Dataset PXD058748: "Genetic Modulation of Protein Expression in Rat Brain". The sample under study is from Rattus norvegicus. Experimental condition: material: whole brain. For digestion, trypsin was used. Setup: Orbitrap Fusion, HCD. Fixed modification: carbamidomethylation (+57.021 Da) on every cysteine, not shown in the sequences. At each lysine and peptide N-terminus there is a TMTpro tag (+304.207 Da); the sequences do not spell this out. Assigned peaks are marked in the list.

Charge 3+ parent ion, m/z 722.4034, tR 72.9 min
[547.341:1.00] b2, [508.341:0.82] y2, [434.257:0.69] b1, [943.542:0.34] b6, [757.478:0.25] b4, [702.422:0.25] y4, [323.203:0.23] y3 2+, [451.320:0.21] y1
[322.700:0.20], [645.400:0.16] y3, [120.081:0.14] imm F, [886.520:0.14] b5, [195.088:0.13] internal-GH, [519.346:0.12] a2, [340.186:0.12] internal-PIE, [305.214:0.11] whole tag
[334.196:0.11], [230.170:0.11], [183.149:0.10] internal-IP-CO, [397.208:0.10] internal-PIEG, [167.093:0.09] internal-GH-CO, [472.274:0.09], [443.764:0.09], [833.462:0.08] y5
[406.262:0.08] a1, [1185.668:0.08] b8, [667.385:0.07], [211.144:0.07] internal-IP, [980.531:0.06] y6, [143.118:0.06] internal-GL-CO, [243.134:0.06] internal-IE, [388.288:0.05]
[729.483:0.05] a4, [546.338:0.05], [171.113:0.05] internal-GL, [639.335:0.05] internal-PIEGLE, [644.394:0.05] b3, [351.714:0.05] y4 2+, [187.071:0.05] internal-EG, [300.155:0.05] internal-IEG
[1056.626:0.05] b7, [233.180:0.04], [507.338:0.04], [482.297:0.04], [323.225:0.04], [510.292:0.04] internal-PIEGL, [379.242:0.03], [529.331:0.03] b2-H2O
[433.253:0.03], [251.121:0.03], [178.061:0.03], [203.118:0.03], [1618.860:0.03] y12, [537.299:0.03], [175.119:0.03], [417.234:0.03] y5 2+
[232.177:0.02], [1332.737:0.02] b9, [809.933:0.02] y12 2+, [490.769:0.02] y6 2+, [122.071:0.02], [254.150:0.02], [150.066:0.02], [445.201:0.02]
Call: EIPIEGLEFMGHGK, probability 99%
Calculated mass: 2164.1848 Da | Intensity explained: 83% | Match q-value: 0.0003 | Protein's organism: Rattus norvegicus | Measured neutral mass: 2164.188 Da | Residues whose order the peaks leave open: none